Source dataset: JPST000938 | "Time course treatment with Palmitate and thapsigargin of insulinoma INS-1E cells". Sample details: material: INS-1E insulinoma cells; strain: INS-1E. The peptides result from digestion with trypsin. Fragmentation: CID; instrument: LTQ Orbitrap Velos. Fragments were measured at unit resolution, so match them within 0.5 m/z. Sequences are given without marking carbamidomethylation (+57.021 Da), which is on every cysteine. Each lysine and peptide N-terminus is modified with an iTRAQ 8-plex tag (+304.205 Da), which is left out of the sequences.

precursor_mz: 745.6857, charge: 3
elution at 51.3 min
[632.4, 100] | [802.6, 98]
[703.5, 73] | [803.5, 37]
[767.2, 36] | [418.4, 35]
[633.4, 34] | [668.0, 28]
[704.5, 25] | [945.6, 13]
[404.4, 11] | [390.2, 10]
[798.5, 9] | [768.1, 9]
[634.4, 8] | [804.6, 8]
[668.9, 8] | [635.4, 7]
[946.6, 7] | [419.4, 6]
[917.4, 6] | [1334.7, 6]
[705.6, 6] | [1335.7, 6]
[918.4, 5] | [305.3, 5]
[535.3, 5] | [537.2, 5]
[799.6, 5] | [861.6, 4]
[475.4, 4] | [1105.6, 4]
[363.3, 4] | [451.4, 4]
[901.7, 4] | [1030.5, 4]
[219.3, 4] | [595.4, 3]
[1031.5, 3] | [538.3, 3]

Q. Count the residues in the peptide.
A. A total of 17 residues.

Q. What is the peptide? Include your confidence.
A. LGCYFCNDVVAPGDSTR (99%)

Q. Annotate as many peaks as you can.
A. y6 at 632.4 | y8 or b11^2+ at 802.6 | y7 at 703.5 | b10^2+ at 767.2 | b1 at 418.4 | y6 isotope at 633.4 | b8^2+ at 668.0 | y7 isotope at 704.5 | b5 at 945.6 | b4 at 798.5 | b5 isotope at 946.6 | b1 isotope at 419.4 | b8 at 1334.7 | b8 isotope at 1335.7 | y5 at 535.3 | b4 isotope at 799.6 | b2 at 475.4 | b6 at 1105.6 | y3 at 363.3 | y9^2+ at 451.4 | y9 at 901.7

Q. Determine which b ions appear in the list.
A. b1, b2, b4, b5, b6, b8 and b10.

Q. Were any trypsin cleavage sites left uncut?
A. Missed cleavages: none.

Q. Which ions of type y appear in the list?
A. y3, y5, y6, y7 and y9.